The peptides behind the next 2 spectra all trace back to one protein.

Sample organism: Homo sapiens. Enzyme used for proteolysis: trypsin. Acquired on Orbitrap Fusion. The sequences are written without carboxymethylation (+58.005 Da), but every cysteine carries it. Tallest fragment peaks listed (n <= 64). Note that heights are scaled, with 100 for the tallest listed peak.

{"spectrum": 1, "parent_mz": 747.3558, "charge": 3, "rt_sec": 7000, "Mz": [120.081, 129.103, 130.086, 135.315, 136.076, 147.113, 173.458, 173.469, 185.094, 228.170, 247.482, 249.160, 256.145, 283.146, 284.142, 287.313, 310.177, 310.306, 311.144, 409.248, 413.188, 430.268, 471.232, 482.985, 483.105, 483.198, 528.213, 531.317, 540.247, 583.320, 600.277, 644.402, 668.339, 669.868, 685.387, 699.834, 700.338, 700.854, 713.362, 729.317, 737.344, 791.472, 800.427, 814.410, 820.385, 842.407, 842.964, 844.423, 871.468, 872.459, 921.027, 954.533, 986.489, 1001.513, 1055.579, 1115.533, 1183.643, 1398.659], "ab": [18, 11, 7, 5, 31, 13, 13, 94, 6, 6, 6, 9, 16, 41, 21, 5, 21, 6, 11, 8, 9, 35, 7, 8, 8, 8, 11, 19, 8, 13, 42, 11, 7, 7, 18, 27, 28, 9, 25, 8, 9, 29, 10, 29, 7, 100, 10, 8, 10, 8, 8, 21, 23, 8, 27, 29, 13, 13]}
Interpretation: GREGAEIEPWEDADYLVYK
Certainty: 99%
Ions assigned: b8 (842.41) | b6 (600.28) | Imm-Y (136.08) | a8 (814.41) | y9 (1115.53) | y11²⁺ M+1 (700.34) | y11²⁺ (699.83) | b7 (713.36) | y8 (986.49) | y2 (310.18) | y5 (685.39) | y11 (1398.66) | y1 (147.11) | int(PWED) (528.21) | y1-H2O (129.10) | y6 (800.43) | y7 (871.47) | b8-NH3²⁺ (413.19) | y3 (409.25) | y1-NH3 (130.09) | b5 (471.23)
Further peaks fit a co-eluting peptide: YFQTYFLTPSVK (2+, m/z 747.39): y4 (430.27) | y5 (531.32) | b4 (540.25) | y6 (644.40) | y7 (791.47) | y8 (954.53) | y9 (1055.58) | y10 (1183.64)

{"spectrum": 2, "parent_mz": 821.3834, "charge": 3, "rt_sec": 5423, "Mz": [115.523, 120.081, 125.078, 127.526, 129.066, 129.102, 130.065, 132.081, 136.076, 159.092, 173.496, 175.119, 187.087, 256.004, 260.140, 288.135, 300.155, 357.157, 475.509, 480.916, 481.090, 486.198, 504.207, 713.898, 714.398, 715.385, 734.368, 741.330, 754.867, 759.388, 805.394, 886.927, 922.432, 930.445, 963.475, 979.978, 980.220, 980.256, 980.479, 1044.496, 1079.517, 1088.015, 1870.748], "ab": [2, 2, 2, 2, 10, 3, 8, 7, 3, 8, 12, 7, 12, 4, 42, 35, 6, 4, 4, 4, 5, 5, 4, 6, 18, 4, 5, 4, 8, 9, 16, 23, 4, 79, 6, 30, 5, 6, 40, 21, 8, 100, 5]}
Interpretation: TWSEVSYTYRPETQGQSWTR
Certainty: 99%
Ions assigned: y18²⁺ (1088.02) | y15²⁺ (930.45) | a2 (260.14) | y16²⁺ M+1 (980.48) | b2 (288.14) | y16²⁺ (979.98) | y14²⁺ (886.93) | y17²⁺ (1044.50) | y13²⁺ (805.39) | Imm-W (159.09) | y18-NH3²⁺ (1079.52) | y12²⁺ (754.87) | y1 (175.12) | y8 (963.48) | b4-H2O (486.20) | y6 (734.37) | b3-H2O (357.16) | b4 (504.21) | b12-H2O²⁺ (741.33) | Imm-Y (136.08)

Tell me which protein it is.
USP6 N-terminal-like protein (USP6NL, Q92738).

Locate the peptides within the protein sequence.
GREGAEIEPWEDADYLVYK (25-43), TWSEVSYTYRPETQGQSWTR (735-754).

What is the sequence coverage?
The peptides include 39 of the 828 residues of the protein (5%).